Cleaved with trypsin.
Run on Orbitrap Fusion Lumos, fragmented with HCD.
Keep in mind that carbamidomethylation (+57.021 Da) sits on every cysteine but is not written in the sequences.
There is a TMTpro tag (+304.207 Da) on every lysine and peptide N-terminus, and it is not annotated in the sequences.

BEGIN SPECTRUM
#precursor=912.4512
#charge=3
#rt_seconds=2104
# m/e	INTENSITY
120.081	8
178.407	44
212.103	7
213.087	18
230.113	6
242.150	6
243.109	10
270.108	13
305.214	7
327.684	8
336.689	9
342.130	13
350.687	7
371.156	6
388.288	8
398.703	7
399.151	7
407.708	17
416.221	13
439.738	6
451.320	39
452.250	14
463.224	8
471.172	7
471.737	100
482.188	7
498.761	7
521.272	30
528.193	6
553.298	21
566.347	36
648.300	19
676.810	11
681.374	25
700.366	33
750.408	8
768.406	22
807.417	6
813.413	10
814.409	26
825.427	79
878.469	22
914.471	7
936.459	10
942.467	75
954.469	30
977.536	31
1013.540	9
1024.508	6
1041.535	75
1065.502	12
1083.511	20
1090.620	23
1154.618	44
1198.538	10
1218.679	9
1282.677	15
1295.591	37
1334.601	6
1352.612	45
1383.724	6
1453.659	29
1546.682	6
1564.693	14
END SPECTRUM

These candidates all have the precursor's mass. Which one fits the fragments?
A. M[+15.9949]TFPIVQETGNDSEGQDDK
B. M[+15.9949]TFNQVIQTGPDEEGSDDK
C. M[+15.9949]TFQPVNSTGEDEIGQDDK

Candidate B.

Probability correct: 99%
Peak identities:
immonium F	120.081
internal QT-H2O	212.103
internal PD	213.087
internal QT	230.113
internal IQ	242.150
internal NQ	243.109
internal GPD	270.108
intact tag	305.214
internal PDE	342.130
internal TGPD	371.156
internal GPDE	399.151
y1+	451.320
b1+	452.250
internal PDEE	471.172
internal PDEEG	528.193
b2+	553.298
y2+	566.347
y9++	648.300
y10++	676.810
y3+	681.374
b3+	700.366
b4-CH4SO+	750.408
y4+	768.406
y5-H2O+	807.417
b4+	814.409
y5+	825.427
b5-CH4SO+	878.469
a5+	914.471
y6-H2O+	936.459
b5+	942.467
y6+	954.469
b6-CH4SO+	977.536
a6+	1013.540
b6-NH3+	1024.508
b6+	1041.535
y7-H2O+	1065.502
y7+	1083.511
b7-CH4SO+	1090.620
b7+	1154.618
y8+	1198.538
b8-CH4SO+	1218.679
b8+	1282.677
y9+	1295.591
y10-H2O+	1334.601
y10+	1352.612
b9+	1383.724
y11+	1453.659
y12-NH3+	1564.693